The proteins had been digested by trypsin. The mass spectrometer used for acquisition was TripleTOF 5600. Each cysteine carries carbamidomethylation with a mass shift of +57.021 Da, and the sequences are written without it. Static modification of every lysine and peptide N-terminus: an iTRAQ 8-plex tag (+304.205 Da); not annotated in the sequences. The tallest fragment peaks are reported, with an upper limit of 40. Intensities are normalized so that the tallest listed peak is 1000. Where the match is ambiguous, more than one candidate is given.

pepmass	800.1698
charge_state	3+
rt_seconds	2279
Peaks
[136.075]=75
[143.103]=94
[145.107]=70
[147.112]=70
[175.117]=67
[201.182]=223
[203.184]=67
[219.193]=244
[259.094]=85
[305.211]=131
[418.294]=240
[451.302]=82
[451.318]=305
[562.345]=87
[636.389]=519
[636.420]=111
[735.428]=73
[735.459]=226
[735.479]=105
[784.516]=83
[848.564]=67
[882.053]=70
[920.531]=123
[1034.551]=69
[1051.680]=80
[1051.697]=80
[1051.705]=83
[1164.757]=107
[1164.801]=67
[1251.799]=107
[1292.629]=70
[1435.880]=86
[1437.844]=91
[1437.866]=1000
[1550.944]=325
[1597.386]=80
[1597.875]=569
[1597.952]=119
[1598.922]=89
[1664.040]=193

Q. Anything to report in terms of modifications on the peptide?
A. None.

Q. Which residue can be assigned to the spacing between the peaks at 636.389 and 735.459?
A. The peaks are 99.070 apart, matching valine (V) with residue mass 99.068.

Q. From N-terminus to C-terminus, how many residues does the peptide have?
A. 17 residues.

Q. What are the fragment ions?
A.
451.318  y1
636.389  y3
735.459  y4
848.564  y5
418.294  b1
784.516  b4
1051.697  b7
1164.757  b8
1251.799  b9
1437.866  b11
1550.944  b12
1664.040  b13
882.053  b14^2
562.345  y2-17
1597.952  y13-17
305.211  cleaved tag

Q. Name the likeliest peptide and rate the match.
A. LRPIPIGISADLLVGQK
Confidence in the match: very strong, 99%
Other candidates: none in contention

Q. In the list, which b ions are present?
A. b1, b4, b7, b8, b9, b11, b12, b13 and b14.

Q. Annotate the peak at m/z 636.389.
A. m/z 636.389, ion y3, the last 3 residues (GQK), charge 1+.

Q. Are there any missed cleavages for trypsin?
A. The peptide contains none.